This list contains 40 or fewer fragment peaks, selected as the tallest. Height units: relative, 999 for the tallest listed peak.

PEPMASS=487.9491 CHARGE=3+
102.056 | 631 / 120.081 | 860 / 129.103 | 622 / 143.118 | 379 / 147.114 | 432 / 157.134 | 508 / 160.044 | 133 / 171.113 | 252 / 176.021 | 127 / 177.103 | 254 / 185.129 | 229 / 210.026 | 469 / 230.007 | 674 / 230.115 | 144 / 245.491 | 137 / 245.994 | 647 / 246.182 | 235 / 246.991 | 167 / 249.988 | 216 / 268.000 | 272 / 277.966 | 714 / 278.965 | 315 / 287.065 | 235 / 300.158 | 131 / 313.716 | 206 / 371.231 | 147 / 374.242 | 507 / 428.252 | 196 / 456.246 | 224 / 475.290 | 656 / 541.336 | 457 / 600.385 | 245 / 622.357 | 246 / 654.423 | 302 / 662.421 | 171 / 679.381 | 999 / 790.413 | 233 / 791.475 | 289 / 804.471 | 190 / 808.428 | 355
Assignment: LKEIGLEGFTGAVK (confidence 99%)
Mods: none; Elemental formula: C67H112N16O20; Error: +1.1 ppm; Share of listed intensity explained: 50%; Cleavages seen: 9 of 13; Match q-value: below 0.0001; Neutral mass: 1460.825 Da
Peak labels:
* 102.056 = imm(E)
* 120.081 = imm(F)
* 129.103 = y1-18
* 147.114 = y1
* 230.115 = internal TGA
* 246.182 = y2
* 300.158 = internal EIG
* 371.231 = b3
* 374.242 = y4
* 428.252 = internal KEIG
* 475.290 = y5
* 541.336 = b5
* 622.357 = y6
* 654.423 = b6
* 679.381 = y7
* 790.413 = y8-18
* 808.428 = y8

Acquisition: Protease for the digest: trypsin. The data come from Q Exactive.